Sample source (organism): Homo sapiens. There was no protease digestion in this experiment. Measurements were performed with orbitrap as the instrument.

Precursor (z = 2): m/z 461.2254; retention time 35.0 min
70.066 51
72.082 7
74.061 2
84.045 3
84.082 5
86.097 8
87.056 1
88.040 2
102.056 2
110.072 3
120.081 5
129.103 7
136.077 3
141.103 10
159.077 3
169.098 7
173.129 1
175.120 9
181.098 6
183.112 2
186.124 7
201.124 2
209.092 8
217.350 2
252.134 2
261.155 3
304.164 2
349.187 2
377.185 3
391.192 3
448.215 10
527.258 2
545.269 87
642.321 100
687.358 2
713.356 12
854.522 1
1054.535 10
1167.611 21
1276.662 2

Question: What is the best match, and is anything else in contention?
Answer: [Gln->pyro-Glu]-QPAPPGSER
Confidence: 0.99
Close rivals: none in contention

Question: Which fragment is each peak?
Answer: 70.066 imm. P; 84.045 a1; 102.056 imm. E; 141.103 int PA-CO; 169.098 int PA; 175.120 y1; 181.098 a2; 209.092 b2; 252.134 a3; 304.164 y2; 349.187 a4; 377.185 b4; 391.192 y3; 448.215 y4; 527.258 y5-H2O; 545.269 y5; 642.321 y6; 713.356 y7

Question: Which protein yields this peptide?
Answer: Akirin-1 (AKIRIN1, Q9H9L7), residues 60 to 68.

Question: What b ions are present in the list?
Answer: b2 and b4.

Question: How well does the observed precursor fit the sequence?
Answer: Error in ppm: +1.1 (calculated m/z 461.2249).

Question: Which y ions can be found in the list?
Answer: y1, y2, y3, y4, y5, y6 and y7.